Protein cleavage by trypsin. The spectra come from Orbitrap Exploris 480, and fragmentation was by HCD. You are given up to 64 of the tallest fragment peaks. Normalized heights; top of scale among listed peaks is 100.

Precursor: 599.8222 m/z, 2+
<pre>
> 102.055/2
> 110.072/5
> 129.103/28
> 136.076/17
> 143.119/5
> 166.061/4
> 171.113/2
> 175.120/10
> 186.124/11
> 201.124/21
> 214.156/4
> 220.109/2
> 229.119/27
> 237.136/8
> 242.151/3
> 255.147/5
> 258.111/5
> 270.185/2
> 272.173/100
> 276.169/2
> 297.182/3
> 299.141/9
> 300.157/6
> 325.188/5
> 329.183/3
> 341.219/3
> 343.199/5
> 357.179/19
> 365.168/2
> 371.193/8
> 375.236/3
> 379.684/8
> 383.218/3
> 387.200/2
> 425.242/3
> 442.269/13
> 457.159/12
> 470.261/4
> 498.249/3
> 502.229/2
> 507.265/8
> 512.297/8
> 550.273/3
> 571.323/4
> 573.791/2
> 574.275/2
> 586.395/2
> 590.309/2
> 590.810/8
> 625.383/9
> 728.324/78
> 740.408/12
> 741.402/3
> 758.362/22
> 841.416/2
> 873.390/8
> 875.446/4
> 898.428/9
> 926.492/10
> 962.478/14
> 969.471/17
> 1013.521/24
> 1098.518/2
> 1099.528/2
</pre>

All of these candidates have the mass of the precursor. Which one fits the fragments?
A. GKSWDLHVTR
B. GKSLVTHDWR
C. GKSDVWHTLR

Candidate A, GKSWDLHVTR. Matched b and y ions stand at 10 for A, 5 for B and 5 for C.

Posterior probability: 0.99
Ions assigned: imm H = 110.072, y1 = 175.120, b2 = 186.124, b3-18 = 255.147, y2 = 276.169, y3 = 375.236, y8^2 = 507.265, y4 = 512.297, y5 = 625.383, y6 = 740.408, y7 = 926.492, y8 = 1013.521